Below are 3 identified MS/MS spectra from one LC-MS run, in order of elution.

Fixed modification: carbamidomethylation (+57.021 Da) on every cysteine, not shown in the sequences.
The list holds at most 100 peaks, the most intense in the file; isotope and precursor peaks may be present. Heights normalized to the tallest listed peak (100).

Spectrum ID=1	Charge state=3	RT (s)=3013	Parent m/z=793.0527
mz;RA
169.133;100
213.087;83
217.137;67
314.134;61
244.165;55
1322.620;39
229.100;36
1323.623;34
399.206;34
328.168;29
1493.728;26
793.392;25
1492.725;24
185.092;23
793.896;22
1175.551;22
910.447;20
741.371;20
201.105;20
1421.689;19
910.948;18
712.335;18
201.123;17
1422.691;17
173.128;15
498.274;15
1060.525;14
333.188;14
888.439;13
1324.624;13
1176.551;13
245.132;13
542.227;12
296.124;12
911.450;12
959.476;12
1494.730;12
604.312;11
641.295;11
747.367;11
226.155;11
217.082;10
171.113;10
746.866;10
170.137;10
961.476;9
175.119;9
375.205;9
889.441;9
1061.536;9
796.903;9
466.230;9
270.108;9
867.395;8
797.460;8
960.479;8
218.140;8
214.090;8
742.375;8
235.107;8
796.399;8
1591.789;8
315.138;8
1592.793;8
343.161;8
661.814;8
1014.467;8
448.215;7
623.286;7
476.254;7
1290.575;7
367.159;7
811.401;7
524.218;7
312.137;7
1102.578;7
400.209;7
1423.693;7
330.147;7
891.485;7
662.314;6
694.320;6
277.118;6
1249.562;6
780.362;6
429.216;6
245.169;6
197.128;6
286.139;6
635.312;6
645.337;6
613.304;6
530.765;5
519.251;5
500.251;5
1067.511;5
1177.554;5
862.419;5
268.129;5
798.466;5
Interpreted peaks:
217.137 a(2)
314.134 int(PN(deam)T)
244.165 y(2)
1322.620 y(11)
1323.623 y(11)+i
399.206 int(PMVA)
328.168 int(PMV)
1493.728 y(13)+i
1492.725 y(13)
1175.551 y(10)
910.447 y(16)^2
741.371 y(6)
1421.689 y(12)
910.948 y(16)^2+i
1422.691 y(12)+i
498.274 int(PMVAV)
1060.525 y(9)
888.439 y(7)
1324.624 y(11)+2i
1176.551 y(10)+i
245.132 b(2)
542.227 int(PN(deam)TPM)
296.124 int(PN(deam)T-H2O)
911.450 y(16)^2+2i
959.476 y(8)
1494.730 y(13)+2i
604.312 y(5)
641.295 int(PN(deam)TPMV)
747.367 y(13)^2+i
226.155 y(2)-H2O
746.866 y(13)^2
961.476 y(8)+2i
375.205 y(3)
889.441 y(7)+i
1061.536 y(9)+i
796.903 y(14)^2+i
960.479 y(8)+i
218.140 a(2)+i
742.375 y(6)+i
796.399 y(14)^2
1591.789 y(14)
315.138 int(PN(deam)T)+i
1592.793 y(14)+i
661.814 y(11)^2
476.254 y(4)
312.137 int(TPM-H2O)
400.209 int(PMVA)+i
1423.693 y(12)+2i
330.147 int(TPM)
662.314 y(11)^2+i
429.216 int(TPMV)
245.169 y(2)+i
530.765 y(9)^2
1177.554 y(10)+2i
Top candidate: LMPN(deam)TPMVAVFDTAFHQTMPK [probable, 90%]
Modifications: deamidation on N4
Precursor mass error: +1.9 ppm
Share of listed intensity explained: 58%
Neutral mass: 2376.136 Da

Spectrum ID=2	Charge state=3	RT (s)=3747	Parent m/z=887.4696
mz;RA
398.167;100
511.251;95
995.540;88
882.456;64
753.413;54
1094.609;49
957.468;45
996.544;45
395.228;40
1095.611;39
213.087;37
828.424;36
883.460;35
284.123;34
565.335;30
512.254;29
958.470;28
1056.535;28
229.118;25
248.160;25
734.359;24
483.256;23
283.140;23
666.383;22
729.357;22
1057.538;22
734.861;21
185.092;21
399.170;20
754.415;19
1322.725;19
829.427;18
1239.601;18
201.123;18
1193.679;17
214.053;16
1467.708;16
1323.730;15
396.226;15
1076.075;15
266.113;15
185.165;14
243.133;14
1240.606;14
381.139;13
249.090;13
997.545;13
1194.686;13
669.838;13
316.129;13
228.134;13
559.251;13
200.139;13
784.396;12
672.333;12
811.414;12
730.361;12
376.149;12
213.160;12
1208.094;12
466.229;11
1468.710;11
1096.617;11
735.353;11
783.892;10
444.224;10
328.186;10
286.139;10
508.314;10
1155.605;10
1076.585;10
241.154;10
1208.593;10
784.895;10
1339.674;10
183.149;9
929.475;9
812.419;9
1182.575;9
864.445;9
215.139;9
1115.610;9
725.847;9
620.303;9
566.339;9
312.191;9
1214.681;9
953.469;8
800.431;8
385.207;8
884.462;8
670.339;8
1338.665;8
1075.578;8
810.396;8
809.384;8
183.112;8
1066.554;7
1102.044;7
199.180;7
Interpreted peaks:
398.167 b(4)
511.251 b(5)
995.540 y(9)
882.456 y(8)
753.413 y(7)
1094.609 y(10)
996.544 y(9)+i
395.228 y(3)
1095.611 y(10)+i
213.087 b(2)
883.460 y(8)+i
284.123 b(3)
565.335 y(5)
512.254 b(5)+i
229.118 int(DL)
248.160 y(2)
734.359 b(13)^2
483.256 a(5)
283.140 int(PAN)
666.383 y(6)
729.357 int(PW(diox)KDLG)
734.861 b(13)^2+i
185.092 a(2)
399.170 b(4)+i
754.415 y(7)+i
1322.725 y(12)
1239.601 b(11)
201.123 int(DL-CO)
1193.679 y(11)
1467.708 b(13)
1323.730 y(12)+i
396.226 int(PANI)
1076.075 y(19)^2+i
266.113 b(3)-H2O
185.165 int(VI-CO)
243.133 int(IE)
1240.606 b(11)+i
381.139 b(4)-NH3
997.545 y(9)+2i
1194.686 y(11)+i
669.838 b(12)^2
316.129 int(PW(diox))
228.134 int(NI)
559.251 int(PW(diox)KD)
200.139 int(NI-CO)
784.396 b(14)^2+i
672.333 int(PW(diox)KDL)
730.361 int(PW(diox)KDLG)+i
213.160 int(VI)
1468.710 b(13)+i
1096.617 y(10)+2i
783.892 b(14)^2
444.224 int(PW(diox)K)
328.186 int(VEV)
286.139 int(DLG)
508.314 y(4)
1076.585 y(19)^2+2i
784.895 b(14)^2+2i
1339.674 b(12)+i
1182.575 b(10)
864.445 y(8)-H2O
215.139 int(IE-CO)
725.847 b(13)-NH3^2
620.303 b(11)^2
566.339 y(5)+i
385.207 int(DLGV)
884.462 y(8)+2i
670.339 b(12)^2+i
1338.665 b(12)
1075.578 y(19)^2
Top candidate: DPANIPW(diox)KDLGVEVVIESTGLFTK [probable, 85%] / anything else [unlikely, 15%]
Modifications: dioxidation on W7
Precursor mass error: +4.7 ppm
Share of listed intensity explained: 79%
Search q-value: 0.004
Neutral mass: 2659.387 Da

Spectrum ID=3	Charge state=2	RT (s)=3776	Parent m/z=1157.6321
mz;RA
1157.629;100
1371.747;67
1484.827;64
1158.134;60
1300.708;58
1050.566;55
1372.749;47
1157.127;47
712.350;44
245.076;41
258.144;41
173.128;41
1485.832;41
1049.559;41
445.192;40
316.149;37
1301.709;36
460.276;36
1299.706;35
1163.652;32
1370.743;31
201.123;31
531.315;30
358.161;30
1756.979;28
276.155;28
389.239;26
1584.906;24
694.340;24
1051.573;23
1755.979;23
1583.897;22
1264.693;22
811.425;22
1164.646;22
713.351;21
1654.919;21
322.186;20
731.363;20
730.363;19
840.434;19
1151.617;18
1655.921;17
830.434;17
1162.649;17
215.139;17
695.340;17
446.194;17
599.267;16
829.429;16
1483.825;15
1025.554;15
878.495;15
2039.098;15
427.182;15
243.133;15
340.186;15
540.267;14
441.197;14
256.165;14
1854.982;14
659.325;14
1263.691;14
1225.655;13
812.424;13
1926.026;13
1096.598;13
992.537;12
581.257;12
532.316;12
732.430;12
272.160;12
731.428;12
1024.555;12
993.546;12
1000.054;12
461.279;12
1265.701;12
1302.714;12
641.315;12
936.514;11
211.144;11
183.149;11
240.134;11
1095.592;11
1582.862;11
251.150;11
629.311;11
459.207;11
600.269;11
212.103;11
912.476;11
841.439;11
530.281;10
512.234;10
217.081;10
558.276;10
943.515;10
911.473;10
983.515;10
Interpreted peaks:
1371.747 y(14)+i
1484.827 y(15)+i
1300.708 y(13)+i
1050.566 y(11)+i
1372.749 y(14)+2i
712.350 b(7)-H2O
258.144 y(2)-H2O
173.128 a(2)
1485.832 y(15)+2i
1049.559 y(11)
445.192 b(4)
316.149 b(3)
1301.709 y(13)+2i
460.276 y(4)
1299.706 y(13)
1163.652 y(12)+i
1370.743 y(14)
201.123 b(2)
531.315 y(5)
358.161 int(IDE)
276.155 y(2)
389.239 y(3)
1051.573 y(11)+2i
1264.693 b(12)+i
811.425 b(8)-H2O
1164.646 y(12)+2i
713.351 b(7)-H2O+i
322.186 int(IAH)
731.363 b(7)+i
730.363 b(7)
830.434 b(8)+i
1162.649 y(12)
446.194 b(4)+i
829.429 b(8)
1483.825 y(15)
878.495 y(8)
427.182 b(4)-H2O
540.267 b(5)-H2O
256.165 int(IAA)
659.325 b(6)
1263.691 b(12)
812.424 b(8)-H2O+i
992.537 y(10)
532.316 y(5)+i
732.430 y(7)+i
272.160 int(TAV)
731.428 y(7)
993.546 y(10)+i
461.279 y(4)+i
1265.701 b(12)+2i
1302.714 y(13)+3i
641.315 b(6)-H2O
459.207 int(DELT)
530.281 a(5)
558.276 b(5)
Top candidate: SIDELTAVIAHLGGGFSIAALEK with an M+2 precursor [confident, 99%]
Modifications: none
Share of listed intensity explained: 62%
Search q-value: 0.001
Neutral mass: 2313.250 Da (M+2 peak)

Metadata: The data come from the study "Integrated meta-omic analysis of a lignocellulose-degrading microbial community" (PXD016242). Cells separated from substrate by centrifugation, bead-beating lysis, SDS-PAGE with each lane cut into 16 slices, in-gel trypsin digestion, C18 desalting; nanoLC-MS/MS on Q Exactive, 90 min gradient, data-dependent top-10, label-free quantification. Conditions of this sample: organism: SEM1b microbial consortium (Ruminiclostridium thermocellum, Coprothermobacter proteolyticus, Methanothermobacter thermautotrophicus and others); material: cells from culture; medium: spruce cellulose medium; time: 13 h. The proteins had been digested by trypsin. Tandem mass spectra were obtained on Q Exactive by means of HCD fragmentation.